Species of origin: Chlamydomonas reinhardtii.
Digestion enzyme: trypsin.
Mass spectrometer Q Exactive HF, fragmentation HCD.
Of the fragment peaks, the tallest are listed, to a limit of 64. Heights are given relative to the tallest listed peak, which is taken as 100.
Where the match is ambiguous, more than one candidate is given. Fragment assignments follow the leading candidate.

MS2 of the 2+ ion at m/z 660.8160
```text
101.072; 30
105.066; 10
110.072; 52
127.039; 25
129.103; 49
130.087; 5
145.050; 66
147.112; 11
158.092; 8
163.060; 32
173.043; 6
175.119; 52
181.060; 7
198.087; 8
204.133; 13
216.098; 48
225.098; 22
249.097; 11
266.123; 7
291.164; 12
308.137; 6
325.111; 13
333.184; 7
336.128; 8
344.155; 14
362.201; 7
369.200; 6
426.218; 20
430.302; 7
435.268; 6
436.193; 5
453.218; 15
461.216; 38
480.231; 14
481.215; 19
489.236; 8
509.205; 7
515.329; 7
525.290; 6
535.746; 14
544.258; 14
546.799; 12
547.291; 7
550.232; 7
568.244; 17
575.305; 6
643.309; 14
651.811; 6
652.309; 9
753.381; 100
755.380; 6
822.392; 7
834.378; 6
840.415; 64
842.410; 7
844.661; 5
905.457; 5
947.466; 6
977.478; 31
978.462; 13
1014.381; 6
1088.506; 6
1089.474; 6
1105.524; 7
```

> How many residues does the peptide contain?
The peptide is 12 residues long.

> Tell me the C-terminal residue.
Arginine, written R.

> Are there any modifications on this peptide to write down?
No.

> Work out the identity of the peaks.
101.072 (imm(Q)); 110.072 (imm(H)); 158.092 (y1-NH3); 175.119 (y1); 198.087 (b2-H2O); 216.098 (b2); 225.098 (internal HS); 266.123 (internal QH); 344.155 (b3); 369.200 (y3); 426.218 (y4); 453.218 (a4); 480.231 (y9-H2O++); 481.215 (b4); 489.236 (y9++); 525.290 (y5); 544.258 (y10-H2O++); 550.232 (b5-H2O); 568.244 (b5); 651.811 (precursor-H2O++); 652.309 (precursor-NH3++); 753.381 (y7); 822.392 (y8-H2O); 840.415 (y8); 977.478 (y9); 1088.506 (y10-NH3); 1105.524 (y10)

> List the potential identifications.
{"SQQHSPMVGGHR": 0.99}

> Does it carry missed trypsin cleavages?
Zero.